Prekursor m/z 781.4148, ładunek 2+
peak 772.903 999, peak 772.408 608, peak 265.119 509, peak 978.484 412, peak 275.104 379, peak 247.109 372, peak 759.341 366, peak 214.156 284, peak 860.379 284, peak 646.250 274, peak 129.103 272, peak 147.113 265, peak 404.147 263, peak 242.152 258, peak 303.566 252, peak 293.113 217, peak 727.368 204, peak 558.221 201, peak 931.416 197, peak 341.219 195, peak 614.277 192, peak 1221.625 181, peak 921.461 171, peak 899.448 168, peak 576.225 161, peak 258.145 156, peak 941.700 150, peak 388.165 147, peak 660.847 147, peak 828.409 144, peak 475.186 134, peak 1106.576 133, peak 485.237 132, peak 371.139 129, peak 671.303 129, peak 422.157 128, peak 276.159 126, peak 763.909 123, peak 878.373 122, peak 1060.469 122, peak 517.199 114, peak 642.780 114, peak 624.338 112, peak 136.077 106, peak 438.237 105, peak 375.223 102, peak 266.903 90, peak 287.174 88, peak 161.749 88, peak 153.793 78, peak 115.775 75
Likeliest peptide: QLVDKGPQYGTVEK
Confidence: almost certain
Modified residues: none
Mass error: +0.2 ppm
Share of listed intensity explained: 43%
Cleavages seen: 8 of 13
From protein: Protein kinase C and casein kinase substrate in neurons 2 (PACSIN2, Q1RMR9)
Location: 68-81
Fragment ions: 147.11 -> y1, 276.16 -> y2, 375.22 -> y3, 921.46 -> y8, 978.48 -> y9, 1106.58 -> y10, 1221.63 -> y11, 660.85 -> y12^2, 242.15 -> b2, 341.22 -> b3, 129.10 -> y1-18, 258.15 -> y2-18, 438.24 -> b4-18, 624.34 -> b6-17, 214.16 -> a2, 772.41 -> parent-18^2, 772.90 -> parent-17^2, 136.08 -> immonium Y

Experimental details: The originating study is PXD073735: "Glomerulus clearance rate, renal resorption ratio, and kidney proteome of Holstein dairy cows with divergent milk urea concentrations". The origin of the sample is Bos taurus. Recorded for this sample: strain: German Holstein; material: kidney cortex and medulla; medium: total mixed ration, 15% crude protein. Protease used: trypsin. Run on Q Exactive HF.